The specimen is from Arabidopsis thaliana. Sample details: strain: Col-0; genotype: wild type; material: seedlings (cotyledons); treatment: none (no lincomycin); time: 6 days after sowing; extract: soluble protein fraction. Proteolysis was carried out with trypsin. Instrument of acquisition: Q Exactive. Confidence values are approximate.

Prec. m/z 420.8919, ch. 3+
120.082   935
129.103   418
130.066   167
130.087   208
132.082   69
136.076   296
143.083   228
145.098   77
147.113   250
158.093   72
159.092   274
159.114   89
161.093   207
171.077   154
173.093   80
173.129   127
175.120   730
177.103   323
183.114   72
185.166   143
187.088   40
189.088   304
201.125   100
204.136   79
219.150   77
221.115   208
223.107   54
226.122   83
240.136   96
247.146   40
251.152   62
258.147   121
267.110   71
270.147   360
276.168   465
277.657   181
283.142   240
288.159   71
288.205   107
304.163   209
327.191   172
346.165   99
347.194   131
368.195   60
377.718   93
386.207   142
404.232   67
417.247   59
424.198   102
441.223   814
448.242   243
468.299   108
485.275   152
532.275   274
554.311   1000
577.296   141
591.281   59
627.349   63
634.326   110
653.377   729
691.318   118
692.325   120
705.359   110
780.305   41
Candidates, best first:
* KEQVAAWTAEK, 0.99
Molecular formula: C56H89N15O18
Error: +2.3 ppm
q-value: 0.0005
What each peak is:
129.103 → y1-H2O
130.066 → y2-NH3++
130.087 → y1-NH3
147.113 → y1
159.092 → immonium W
240.136 → b2-H2O
258.147 → b2
270.147 → b5-NH3++
347.194 → y3
368.195 → b3-H2O
386.207 → b3
448.242 → y4
485.275 → b4
627.349 → b6
634.326 → y5
705.359 → y6